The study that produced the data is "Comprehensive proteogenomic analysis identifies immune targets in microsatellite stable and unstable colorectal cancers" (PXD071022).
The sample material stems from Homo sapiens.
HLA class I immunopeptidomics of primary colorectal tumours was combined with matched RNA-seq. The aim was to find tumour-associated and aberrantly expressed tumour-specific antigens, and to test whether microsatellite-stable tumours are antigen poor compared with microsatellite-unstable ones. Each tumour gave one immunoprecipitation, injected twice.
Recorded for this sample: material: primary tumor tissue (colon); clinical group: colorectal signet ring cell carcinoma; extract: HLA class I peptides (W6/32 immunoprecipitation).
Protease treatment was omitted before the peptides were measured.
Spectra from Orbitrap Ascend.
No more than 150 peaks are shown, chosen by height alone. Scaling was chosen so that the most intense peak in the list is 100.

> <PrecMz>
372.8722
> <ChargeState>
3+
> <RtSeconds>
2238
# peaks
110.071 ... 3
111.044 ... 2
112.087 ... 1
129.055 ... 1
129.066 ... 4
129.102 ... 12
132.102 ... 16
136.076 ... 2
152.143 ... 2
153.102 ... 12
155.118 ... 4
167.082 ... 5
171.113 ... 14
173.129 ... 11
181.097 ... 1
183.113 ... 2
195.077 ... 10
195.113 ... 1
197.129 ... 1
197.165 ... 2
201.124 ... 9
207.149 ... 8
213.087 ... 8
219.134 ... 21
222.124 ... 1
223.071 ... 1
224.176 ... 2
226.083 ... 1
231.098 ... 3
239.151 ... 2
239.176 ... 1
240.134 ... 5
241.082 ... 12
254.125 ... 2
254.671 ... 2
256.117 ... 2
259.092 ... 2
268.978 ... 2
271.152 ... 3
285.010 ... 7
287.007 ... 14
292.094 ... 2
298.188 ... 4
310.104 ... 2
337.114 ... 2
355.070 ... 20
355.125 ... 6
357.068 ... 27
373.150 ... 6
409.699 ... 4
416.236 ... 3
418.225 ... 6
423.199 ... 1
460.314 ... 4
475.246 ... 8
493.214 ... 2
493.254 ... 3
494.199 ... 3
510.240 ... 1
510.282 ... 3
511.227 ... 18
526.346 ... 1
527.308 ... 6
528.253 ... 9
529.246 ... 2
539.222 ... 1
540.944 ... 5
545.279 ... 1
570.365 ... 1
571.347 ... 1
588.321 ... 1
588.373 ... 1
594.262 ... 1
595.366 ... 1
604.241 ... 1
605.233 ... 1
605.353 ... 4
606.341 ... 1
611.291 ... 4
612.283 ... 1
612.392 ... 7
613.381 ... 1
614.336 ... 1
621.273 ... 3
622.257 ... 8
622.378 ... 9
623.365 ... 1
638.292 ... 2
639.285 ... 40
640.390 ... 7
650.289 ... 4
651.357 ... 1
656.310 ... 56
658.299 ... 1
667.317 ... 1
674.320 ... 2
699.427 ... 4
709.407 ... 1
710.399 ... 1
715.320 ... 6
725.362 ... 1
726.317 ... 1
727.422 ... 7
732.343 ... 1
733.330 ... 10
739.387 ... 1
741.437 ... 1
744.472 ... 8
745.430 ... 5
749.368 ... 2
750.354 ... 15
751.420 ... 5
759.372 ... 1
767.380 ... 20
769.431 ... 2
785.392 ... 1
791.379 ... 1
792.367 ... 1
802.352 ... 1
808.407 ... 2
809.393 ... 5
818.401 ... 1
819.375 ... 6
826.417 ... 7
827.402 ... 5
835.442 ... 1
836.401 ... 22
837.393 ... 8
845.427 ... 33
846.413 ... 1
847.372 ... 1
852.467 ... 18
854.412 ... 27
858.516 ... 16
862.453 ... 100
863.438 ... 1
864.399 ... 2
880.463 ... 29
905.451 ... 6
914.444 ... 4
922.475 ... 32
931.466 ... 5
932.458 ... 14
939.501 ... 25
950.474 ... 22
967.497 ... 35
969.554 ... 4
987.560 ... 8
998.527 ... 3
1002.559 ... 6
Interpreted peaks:
y1 +L: 132.102
y2 +S: 219.134
y4 +KL: 460.314
y5 +Q: 588.373
y6 +R: 744.472
y7 +N: 858.516
y8 +E: 987.560
b2 +EE: 259.092
b6: 785.392
b8 2+ +LS: 493.254
y2-H2O: 201.124
y5-H2O: 570.365
y5-NH3: 571.347
y8-H2O: 969.554
b2-H2O: 241.082
b3-H2O: 355.125
b4-H2O: 511.227
b4-H2O 2+: 256.117
b5-H2O: 639.285
b6-H2O: 767.380
b7-H2O: 880.463
b8-H2O: 967.497
a2: 231.098
int. RQKL: 526.346
int. NRQK: 527.308
int. ENRQ: 528.253
imm R-NH3: 112.087
Putative peptide: EENRQKLSL (99%)
Modified residues: none; Monoisotopic mass: 1115.5935 Da; Intensity explained: 26%; Bonds covered: 8 of 8; From protein: Myosin-9 (MYH9, P35579); Residues: 1319-1327; Species: Homo sapiens; Measured neutral mass: 1115.595 Da; Order not shown by the fragments: none